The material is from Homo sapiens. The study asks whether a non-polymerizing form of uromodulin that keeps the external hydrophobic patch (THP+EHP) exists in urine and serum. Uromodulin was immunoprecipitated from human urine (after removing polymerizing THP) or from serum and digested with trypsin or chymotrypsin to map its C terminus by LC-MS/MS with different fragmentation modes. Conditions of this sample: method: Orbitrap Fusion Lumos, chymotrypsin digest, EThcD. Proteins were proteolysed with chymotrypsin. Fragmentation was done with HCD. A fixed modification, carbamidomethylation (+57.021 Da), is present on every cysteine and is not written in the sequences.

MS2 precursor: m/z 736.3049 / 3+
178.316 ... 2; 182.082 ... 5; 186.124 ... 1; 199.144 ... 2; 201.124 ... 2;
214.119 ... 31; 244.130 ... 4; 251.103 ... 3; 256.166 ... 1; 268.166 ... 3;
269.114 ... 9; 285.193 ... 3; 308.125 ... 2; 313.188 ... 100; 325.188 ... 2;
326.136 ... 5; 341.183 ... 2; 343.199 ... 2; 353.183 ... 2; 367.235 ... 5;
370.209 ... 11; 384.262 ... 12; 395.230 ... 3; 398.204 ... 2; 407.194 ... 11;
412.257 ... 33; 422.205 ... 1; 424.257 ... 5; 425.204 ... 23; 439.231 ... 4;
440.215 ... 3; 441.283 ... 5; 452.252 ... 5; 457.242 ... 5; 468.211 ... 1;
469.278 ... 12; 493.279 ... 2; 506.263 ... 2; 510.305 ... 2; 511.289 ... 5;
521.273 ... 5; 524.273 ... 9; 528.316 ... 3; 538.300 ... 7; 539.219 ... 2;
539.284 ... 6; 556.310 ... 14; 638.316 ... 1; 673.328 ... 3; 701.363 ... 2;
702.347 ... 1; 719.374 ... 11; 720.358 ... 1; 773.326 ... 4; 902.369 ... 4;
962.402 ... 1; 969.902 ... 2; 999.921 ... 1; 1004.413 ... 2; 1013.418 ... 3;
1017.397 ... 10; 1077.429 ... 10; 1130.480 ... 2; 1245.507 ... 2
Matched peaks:
b9 1077.429
y8 1017.397
y2 269.114
y1 182.082
y6 773.326
y7 902.369
y2-18 251.103
b6 673.328
b17^2 1013.418
y10 1245.507
y9 1130.480
b16^2 969.902
b9^2 539.219
b17-18^2 1004.413
b8 962.402
Suggested sequence: SSDRLNCEDIDECRTSSY
Conf.: 90%
Mods: only the fixed ones | Chemical formula: C85H135N27O38S2 | Theoretical neutral mass: 2205.8903 Da | Precursor error: +1.2 ppm | Matched intensity: 14% | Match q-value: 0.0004 | Organism: Homo sapiens